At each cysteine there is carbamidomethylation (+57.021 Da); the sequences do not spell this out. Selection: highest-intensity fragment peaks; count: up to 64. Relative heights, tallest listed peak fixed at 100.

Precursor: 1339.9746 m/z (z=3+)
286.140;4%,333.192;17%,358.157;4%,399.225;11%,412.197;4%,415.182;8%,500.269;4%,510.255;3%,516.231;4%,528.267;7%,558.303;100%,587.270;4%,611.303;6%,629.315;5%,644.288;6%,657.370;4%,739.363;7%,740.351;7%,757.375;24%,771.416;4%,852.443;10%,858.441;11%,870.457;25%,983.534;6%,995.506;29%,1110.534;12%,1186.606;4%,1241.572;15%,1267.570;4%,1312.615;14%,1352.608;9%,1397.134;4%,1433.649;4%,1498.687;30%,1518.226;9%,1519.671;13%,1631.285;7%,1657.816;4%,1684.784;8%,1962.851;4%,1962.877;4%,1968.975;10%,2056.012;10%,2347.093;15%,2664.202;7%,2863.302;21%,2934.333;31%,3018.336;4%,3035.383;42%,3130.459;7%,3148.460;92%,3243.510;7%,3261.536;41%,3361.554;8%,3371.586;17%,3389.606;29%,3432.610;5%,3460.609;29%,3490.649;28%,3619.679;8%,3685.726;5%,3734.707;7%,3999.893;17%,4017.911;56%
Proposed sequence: LGLDETQILTAAQMADRLDYDSVWAMDHSNVPQWK [99%]
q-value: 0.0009; Protein match: Luciferase-like monooxygenase family protein (NVIE_015060, A0A060HKE5); Order taken from the database: L1-L3, A12-Q13, M14-D16, R17-D19, Y20-D21, S22-V23, P32-Q33, W34-K35
Peak annotations: 286.140 int(GLD) | 333.192 y2 | 399.225 b4 | 412.197 int(PQW) | 415.182 int(GLDE) | 500.269 a5 | 510.255 b5-18 | 528.267 b5 | 558.303 y4 | 611.303 b6-18 | 629.315 b6 | 657.370 y5 | 739.363 b7-18 | 740.351 b7-17 | 757.375 b7 | 771.416 y6 | 852.443 b8-18 | 858.441 y7 | 870.457 b8 | 983.534 b9 | 995.506 y8 | 1110.534 y9 | 1241.572 y10 | 1312.615 y11 | 1498.687 y12 | 1631.285 y28^2 | 1684.784 y14 | 1962.877 y16 | 2347.093 y19 | 2664.202 y22 | 2863.302 y24 | 2934.333 y25 | 3018.336 y26-17 | 3035.383 y26 | 3130.459 y27-18 | 3148.460 y27 | 3243.510 y28-18 | 3261.536 y28 | 3361.554 b30 | 3371.586 y29-18 | 3389.606 y29 | 3432.610 a31 | 3460.609 b31 | 3490.649 y30 | 3619.679 y31 | 3685.726 b33 | 3734.707 y32 | 4017.911 parent

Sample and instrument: The sample was prepared from Nitrososphaera viennensis EN76. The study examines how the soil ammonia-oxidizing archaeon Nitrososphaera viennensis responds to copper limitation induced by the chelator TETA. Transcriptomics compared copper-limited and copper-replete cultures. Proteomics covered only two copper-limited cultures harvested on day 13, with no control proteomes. Biomass filtered, bead-beating lysis, TRIzol protein extraction, methanol/acetone wash, in-solution Lys-C/trypsin digestion, desalting; 0.5 µg peptides on EASY-Spray C18, label-free DDA HCD on Q Exactive Plus. The digesting enzyme was trypsin. Data acquired on Q Exactive Plus. The software merged each recognised isotope cluster into one peak at charge 1.